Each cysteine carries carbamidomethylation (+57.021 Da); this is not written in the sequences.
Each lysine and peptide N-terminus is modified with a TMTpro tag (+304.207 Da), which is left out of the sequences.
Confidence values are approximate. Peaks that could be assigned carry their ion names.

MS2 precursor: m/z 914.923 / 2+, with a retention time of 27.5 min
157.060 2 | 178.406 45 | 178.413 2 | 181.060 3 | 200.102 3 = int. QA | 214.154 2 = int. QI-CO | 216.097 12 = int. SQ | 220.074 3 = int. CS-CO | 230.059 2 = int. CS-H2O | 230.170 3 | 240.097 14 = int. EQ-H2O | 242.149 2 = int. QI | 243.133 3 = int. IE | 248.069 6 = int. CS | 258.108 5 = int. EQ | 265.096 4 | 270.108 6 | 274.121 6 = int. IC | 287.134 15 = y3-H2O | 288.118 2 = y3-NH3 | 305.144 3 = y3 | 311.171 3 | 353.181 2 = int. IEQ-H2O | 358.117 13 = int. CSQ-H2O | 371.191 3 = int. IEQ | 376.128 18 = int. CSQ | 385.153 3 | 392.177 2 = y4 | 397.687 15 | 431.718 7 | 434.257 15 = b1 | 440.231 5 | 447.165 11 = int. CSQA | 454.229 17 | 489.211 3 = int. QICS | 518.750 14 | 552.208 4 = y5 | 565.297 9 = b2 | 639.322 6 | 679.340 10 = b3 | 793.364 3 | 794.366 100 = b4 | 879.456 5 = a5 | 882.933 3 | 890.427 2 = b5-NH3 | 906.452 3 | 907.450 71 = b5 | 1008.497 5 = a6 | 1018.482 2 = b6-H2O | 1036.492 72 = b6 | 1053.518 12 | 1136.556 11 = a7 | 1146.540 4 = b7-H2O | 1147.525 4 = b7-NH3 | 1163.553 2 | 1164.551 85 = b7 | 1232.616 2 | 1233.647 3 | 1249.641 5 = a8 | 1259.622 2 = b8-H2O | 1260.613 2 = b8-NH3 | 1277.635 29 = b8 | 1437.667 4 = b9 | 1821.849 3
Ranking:
* EMNDIEQICSQAS | 99%
Bond coverage: 10 of 12
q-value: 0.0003
Protein: Xaa-Pro aminopeptidase 3 (XPNPEP3, Q9NQH7)
Species: Homo sapiens

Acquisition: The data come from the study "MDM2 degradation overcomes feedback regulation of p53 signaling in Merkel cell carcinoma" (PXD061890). The sample under study is from Homo sapiens. Digestion was done with trypsin. Recorded with HCD fragmentation (instrument: Orbitrap Fusion Lumos).